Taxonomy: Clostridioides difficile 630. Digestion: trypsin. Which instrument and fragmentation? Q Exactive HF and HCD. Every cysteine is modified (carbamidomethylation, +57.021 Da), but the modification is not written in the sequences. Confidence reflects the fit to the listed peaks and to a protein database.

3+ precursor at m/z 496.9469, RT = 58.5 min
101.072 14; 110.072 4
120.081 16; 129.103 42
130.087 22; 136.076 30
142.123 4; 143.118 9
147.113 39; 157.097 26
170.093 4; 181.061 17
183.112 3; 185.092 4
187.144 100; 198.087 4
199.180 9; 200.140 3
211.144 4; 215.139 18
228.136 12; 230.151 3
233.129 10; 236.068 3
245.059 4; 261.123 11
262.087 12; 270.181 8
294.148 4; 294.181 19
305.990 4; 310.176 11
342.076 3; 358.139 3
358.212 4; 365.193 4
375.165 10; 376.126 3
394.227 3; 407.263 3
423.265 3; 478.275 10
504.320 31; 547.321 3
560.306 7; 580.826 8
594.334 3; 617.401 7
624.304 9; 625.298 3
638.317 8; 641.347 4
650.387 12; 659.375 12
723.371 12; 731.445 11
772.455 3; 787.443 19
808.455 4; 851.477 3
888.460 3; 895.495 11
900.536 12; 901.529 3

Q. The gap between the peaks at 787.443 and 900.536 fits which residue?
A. Observed difference: 113.093. Matching residue: leucine or isoleucine (L/I). Residue mass: 113.084.

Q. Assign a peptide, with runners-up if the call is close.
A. TLNPYIHGGILYK
Est. probability: 99%

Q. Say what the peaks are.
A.
147.113,y1+ +K
310.176,y2+ +Y
423.265,y3+ +L
650.387,y6+ +GGI
787.443,y7+ +H
394.227,y7++
900.536,y8+ +I
580.826,y10++ +PY
215.139,b2+ +TL
129.103,y1-H2O+
130.087,y1-NH3+
187.144,a2+
228.136,int GGI
365.193,int IHGG
375.165,int NPY
110.072,Imm-H
136.076,Imm-Y